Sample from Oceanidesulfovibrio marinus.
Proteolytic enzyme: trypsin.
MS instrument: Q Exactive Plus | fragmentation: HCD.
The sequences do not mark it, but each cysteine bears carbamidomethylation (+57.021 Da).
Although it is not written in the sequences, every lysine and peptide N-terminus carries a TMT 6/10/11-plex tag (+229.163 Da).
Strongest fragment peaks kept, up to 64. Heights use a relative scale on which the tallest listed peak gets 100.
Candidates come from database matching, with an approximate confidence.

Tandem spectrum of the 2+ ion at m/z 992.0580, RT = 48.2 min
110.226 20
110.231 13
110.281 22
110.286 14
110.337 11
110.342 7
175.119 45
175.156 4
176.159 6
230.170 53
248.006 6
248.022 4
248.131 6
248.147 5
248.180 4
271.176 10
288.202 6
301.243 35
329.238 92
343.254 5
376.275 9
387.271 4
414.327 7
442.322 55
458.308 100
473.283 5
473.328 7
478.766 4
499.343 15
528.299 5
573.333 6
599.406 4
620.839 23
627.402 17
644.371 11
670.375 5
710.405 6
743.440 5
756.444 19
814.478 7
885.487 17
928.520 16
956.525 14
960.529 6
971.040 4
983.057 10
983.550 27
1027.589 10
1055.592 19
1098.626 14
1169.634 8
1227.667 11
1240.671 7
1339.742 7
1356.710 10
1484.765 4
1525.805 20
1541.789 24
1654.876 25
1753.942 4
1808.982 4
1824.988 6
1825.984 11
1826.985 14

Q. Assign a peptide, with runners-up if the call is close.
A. VIGQEEAVNAVADAVIR
Confidence: 0.99

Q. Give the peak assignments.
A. 175.119 is y1, 288.202 is y2, 387.271 is y3, 458.308 is y4, 573.333 is y5, 644.371 is y6, 743.440 is y7, 814.478 is y8, 928.520 is y9, 1027.589 is y10, 1098.626 is y11, 1227.667 is y12, 1356.710 is y13, 1484.765 is y14, 1541.789 is y15, 1654.876 is y16, 329.238 is b1, 442.322 is b2, 499.343 is b3, 627.402 is b4, 756.444 is b5, 885.487 is b6, 956.525 is b7, 1055.592 is b8, 1169.634 is b9, 1240.671 is b10, 1339.742 is b11, 1525.805 is b13, 1808.982 is b16, 271.176 is y2-NH3, 301.243 is a1, 414.327 is a2, 599.406 is a4, 983.057 is prec-H2O²⁺, 983.550 is prec-NH3²⁺, 230.170 is intact tag

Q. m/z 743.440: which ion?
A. The signal at m/z 743.440 is annotated y7: the last 7 residues (VADAVIR), charge 1+.

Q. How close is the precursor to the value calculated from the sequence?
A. Theoretical m/z 992.0572; mass error +0.8 ppm.